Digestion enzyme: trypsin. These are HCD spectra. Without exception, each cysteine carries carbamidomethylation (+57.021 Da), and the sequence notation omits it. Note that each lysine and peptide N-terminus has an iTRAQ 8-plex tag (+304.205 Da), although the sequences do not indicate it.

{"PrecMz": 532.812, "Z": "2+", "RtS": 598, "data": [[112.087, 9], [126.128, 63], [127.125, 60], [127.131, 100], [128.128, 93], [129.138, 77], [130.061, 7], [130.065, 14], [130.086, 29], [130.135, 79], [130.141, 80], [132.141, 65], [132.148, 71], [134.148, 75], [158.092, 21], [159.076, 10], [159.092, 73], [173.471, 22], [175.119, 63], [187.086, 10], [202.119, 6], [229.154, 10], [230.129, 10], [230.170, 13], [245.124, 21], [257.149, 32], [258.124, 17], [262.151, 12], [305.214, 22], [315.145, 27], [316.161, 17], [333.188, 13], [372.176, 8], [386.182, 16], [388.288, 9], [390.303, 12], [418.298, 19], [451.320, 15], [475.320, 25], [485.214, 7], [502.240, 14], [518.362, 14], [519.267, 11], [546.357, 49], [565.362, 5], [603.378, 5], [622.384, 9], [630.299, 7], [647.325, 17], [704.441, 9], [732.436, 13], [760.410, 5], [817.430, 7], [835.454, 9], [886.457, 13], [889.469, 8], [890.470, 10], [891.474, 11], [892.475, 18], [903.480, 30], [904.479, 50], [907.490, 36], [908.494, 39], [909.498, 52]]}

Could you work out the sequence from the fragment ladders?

The 2+ precursor at m/z 532.812 corresponds to a neutral mass of 1063.609 Da.

The y ions, taken from the C-terminus, build up from water plus a proton (19.018):
y1 175.119: +156.101 = R
y2 262.151: +87.032 = S
y3 333.188: +71.037 = A
y4 519.267: +186.079 = W
y? 647.325: +128.058 = possibly Q, or A + G
From the end of the y ladder to the whole peptide (MH+): 417.29 = L/I with the terminal +304.21

b ions read from the N-terminal end; the starting point is a proton (1.007):
b1 418.298: +417.291 = L/I with the terminal +304.21
b2 475.320: +57.022 = G
b3 546.357: +71.037 = A
b4 732.436: +186.079 = W
Step from the last b ion to MH+ less water: 314.17 = a gap that this step does not resolve

Record: peptide IGAWASR, matched; mass 1063.608 Da, calculated. The steps do not tell L from I, so the letters chosen there are not shown by the ladders.

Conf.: 99%
Peak annotations: 175.119: y1; 262.151: y2; 333.188: y3; 519.267: y4; 647.325: y6; 418.298: b1; 475.320: b2; 546.357: b3; 732.436: b4; 158.092: y1-NH3; 245.124: y2-NH3; 316.161: y3-NH3; 502.240: y4-NH3; 630.299: y6-NH3; 390.303: a1; 518.362: a3; 704.441: a4; 315.145: int GAW; 386.182: int GAWA; 112.087: R-NH3 immonium; 159.092: W immonium; 305.214: cleaved tag